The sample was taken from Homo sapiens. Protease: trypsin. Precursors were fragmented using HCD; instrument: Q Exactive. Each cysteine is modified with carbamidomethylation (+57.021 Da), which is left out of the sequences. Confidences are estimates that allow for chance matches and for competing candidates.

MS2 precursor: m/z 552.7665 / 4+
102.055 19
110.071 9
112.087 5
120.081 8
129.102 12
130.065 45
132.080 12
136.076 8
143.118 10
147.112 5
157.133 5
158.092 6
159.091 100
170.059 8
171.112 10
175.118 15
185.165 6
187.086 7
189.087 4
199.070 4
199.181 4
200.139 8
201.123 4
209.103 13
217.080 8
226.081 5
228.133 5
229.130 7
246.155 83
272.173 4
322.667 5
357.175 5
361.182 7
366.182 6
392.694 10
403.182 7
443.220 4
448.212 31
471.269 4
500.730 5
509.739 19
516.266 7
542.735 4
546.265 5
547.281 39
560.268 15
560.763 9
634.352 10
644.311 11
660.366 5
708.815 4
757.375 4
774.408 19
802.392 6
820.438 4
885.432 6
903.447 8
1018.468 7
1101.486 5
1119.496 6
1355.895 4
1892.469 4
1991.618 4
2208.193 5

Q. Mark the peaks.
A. 175.118 is y1 +R | 246.155 is y2 +A | 361.182 is y3 +D | 448.212 is y4 +S | 547.281 is y5 +V | 660.366 is y6 +L | 774.408 is y7 +N | 209.103 is b2 +AH | 403.182 is b4 +GH | 516.266 is b5 +L | 322.667 is b6^2 +Q | 366.182 is b7^2 +S | 802.392 is b8 +A | 903.447 is b9 +T | 1018.468 is b10 +D | 509.739 is b10^2 | 158.092 is y1-NH3 | 229.130 is y2-NH3 | 757.375 is y7-NH3 | 357.175 is b7-H2O^2 | 392.694 is b8-H2O^2 | 885.432 is b9-H2O | 443.220 is b9-H2O^2 | 500.730 is b10-H2O^2 | 708.815 is b13-H2O^2 | 189.087 is TD-CO internal | 199.070 is TD-H2O internal | 200.139 is NL-CO internal | 217.080 is TD internal | 228.133 is NL internal | 102.055 is immonium E | 110.071 is immonium H | 112.087 is immonium R-NH3 | 159.091 is immonium W

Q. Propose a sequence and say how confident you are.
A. AHGHLQSATDTWENLVSDAR, 0.99

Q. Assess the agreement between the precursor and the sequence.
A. The error is +0.6 ppm, given a calculated m/z of 552.7662.